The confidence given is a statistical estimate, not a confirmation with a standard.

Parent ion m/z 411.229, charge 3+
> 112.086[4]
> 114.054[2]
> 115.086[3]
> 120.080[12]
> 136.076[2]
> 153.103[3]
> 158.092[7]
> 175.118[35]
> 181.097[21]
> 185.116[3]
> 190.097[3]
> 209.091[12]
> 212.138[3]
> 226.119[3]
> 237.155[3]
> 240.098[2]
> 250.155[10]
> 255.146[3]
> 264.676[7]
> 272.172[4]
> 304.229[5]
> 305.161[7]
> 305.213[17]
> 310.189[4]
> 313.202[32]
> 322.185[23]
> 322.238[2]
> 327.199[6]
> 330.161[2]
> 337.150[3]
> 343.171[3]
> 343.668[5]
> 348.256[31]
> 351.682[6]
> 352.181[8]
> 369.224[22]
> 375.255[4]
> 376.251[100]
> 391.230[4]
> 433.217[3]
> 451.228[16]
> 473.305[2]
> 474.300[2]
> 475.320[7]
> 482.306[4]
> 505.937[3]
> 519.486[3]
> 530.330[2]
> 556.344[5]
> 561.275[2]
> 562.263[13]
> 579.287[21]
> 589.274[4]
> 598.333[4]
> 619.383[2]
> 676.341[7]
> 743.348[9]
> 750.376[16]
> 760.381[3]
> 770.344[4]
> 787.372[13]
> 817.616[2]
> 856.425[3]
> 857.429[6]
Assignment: [+304.2071]-AVC[+57.0215]DIPPR, probability 0.99
Modifications: a TMTpro tag on the N-terminus and carbamidomethylation on C3
Chemical formula: C47[13C]7H91N13[15N]2O15S
Share of listed intensity explained: 44%
Cleavages seen: 6 of 7
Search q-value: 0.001
Precursor neutral mass: 1230.665 Da
Peptide ends: one end was not made by the enzyme
Stretches of unproven order: C3-D4
Identified fragments:
  112.086 immonium R-17
  158.092 y1-17
  175.118 y1
  185.116 y3(2+)
  255.146 y2-17
  272.172 y2
  305.213 cleaved tag
  348.256 a1
  369.224 y3
  376.251 b1
  475.320 b2
  482.306 y4
  750.376 b4
  856.425 y7

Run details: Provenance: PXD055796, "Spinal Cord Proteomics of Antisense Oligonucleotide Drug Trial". The sample was obtained from Homo sapiens. Conditions of this sample: run type: fraction series; material: spinal cord tissue; extract: high-pH reversed-phase peptide fraction; fraction: 62. Digestion: trypsin. Peptides were fragmented with HCD and the spectra were recorded on Orbitrap Astral.